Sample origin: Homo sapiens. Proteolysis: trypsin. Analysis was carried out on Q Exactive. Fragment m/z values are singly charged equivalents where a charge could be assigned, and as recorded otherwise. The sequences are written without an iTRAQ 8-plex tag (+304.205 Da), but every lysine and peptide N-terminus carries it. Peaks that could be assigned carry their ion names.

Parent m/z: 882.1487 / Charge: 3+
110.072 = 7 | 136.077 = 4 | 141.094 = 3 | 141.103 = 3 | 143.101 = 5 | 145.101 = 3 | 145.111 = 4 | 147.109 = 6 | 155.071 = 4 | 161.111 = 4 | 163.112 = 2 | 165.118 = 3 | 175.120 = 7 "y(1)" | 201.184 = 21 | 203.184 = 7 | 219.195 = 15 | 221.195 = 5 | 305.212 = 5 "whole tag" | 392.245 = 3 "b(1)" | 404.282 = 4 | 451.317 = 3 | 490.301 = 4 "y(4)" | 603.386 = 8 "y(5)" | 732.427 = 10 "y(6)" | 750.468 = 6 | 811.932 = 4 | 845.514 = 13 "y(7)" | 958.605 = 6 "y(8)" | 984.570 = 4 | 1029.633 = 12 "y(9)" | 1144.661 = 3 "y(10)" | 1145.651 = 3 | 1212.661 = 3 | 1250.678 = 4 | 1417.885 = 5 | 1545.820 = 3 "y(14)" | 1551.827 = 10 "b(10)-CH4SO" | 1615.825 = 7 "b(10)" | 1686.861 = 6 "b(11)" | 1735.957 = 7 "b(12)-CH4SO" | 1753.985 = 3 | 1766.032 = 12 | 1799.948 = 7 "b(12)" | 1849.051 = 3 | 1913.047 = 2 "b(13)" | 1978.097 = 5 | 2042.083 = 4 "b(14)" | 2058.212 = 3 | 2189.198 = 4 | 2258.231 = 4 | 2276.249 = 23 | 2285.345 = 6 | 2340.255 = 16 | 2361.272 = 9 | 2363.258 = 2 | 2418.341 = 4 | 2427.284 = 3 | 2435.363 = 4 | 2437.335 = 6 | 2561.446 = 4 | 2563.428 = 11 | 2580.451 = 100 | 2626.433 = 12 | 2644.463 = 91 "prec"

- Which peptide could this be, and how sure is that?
  * SM(+15.99)KGAGTNEDALIEILTTR (99%)

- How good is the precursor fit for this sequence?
  Referenced to the computed m/z of 882.1527, the error is -4.5 ppm.